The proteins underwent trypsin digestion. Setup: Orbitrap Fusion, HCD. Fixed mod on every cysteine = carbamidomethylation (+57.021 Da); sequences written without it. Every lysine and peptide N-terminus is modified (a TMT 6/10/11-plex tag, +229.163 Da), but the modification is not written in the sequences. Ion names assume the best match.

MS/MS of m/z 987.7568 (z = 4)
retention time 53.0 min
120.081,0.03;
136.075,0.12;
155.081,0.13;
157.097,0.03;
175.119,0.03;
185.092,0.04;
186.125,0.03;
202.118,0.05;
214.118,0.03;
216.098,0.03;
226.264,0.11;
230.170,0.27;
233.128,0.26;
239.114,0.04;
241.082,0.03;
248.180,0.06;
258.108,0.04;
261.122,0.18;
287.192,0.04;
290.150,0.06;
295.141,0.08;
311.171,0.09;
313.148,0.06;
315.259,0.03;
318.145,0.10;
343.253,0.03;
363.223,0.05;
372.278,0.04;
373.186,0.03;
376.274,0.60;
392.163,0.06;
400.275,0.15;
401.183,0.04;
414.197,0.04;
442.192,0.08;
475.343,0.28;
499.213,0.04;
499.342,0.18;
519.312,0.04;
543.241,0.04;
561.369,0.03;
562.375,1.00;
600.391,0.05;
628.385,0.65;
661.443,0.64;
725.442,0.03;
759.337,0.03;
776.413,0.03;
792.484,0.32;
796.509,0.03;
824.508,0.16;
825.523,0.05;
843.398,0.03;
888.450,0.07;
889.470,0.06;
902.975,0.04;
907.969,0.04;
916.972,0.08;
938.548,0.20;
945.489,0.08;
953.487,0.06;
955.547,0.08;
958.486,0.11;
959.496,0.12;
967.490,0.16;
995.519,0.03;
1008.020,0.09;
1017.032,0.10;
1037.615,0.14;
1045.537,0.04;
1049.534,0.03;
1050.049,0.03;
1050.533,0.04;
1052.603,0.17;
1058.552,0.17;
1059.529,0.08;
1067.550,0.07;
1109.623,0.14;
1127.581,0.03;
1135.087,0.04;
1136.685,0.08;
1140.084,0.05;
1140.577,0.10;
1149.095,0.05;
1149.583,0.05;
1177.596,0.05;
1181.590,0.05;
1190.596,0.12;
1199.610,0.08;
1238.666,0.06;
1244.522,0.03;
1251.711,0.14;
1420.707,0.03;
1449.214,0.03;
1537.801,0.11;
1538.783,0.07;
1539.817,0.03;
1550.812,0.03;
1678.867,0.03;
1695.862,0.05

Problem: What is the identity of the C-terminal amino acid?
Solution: K (lysine).

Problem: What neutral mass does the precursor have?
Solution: With 1.00728 as the proton mass, (m/z − 1.00728) × 4 = 3946.998 Da.

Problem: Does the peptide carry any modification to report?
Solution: Negative.

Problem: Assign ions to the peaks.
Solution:
376.274 y1
475.343 y2
562.375 y3
661.443 y4
792.484 y5
955.547 y6
1052.603 y7
1109.623 y8
1238.666 y9
1550.812 y12
907.969 y14++
958.486 y15++
1008.020 y16++
1058.552 y17++
1177.596 y19++
287.192 b1
400.275 b2
499.342 b3
628.385 b4
725.442 b5
824.508 b6
938.548 b7
1037.615 b8
1136.685 b9
1251.711 b10
1537.801 b13
1695.862 b15
916.972 b16++
967.490 b17++
1017.032 b18++
1067.550 b19++
1149.095 b20++
1199.610 b21++
1049.534 y17-H2O++
1140.084 b20-H2O++
1140.577 b20-NH3++
1190.596 b21-H2O++
372.278 a2
600.391 a4
796.509 a6
155.081 internal GP
157.097 internal PS-CO
185.092 internal PS
186.125 internal VN-CO
214.118 internal VN
216.098 internal SQ
233.128 internal PY-CO
239.114 internal TH
258.108 internal QE
261.122 internal PY
295.141 internal PSQ-H2O
311.171 internal PVN
313.148 internal PSQ
318.145 internal GPY
392.163 internal PYM
414.197 internal TPSQ
442.192 internal PSQE
499.213 internal PSQEG
136.075 imm(Y)
230.170 cleaved tag

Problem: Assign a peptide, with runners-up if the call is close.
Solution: {"GLVEPVNVVDNGDGTHTVTYTPSQEGPYMVSVK": 0.99}

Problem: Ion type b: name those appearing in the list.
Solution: b1, b2, b3, b4, b5, b6, b7, b8, b9, b10, b13, b15, b16, b17, b18, b19, b20 and b21.

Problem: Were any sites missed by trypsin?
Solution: There are none.

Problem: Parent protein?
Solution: Filamin-B (FLNB, O75369), residues 1464 to 1496.